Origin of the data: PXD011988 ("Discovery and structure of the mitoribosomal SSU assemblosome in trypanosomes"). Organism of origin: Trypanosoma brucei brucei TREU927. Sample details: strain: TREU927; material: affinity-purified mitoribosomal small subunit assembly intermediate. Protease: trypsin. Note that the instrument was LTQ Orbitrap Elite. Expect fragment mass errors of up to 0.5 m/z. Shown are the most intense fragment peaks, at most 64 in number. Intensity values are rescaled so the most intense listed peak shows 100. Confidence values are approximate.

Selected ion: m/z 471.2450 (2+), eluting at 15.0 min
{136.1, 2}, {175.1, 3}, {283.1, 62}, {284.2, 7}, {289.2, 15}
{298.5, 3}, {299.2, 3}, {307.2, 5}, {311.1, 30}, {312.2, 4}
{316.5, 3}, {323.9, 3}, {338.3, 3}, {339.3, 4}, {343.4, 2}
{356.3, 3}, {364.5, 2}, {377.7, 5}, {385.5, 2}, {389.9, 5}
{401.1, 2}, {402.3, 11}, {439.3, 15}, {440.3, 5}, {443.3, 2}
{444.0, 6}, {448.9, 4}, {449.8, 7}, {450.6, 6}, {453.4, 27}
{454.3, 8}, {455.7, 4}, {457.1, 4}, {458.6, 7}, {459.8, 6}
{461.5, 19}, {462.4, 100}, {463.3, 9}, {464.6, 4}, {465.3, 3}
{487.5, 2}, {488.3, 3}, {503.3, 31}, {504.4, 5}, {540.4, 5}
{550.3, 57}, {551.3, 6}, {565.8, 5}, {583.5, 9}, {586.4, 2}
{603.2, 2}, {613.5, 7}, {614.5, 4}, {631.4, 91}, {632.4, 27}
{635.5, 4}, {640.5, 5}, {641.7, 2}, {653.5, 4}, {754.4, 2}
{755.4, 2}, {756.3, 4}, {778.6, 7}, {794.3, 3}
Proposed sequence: YFQTLNR, very high, 99%
Formula: C43H64N12O12
Calculated mass: 940.4767 Da
Error: -1.3 ppm
Matched intensity: 59%
Bond coverage: 6 of 6
Source protein: Uncharacterized protein (Tb07.27E10.570, Q57ZG1)
Location: 525-531
Neutral mass: 940.475 Da
Order taken from the database: none
Annotated peaks: 175.1: y1, 283.1: a2, 289.2: y2, 311.1: b2, 402.3: y3, 439.3: b3, 440.3: b3 isotope, 462.4: precursor-H2O++, 503.3: y4, 504.4: y4 isotope, 540.4: b4, 613.5: y5-H2O, 631.4: y5, 632.4: y5 isotope, 653.5: b5, 778.6: y6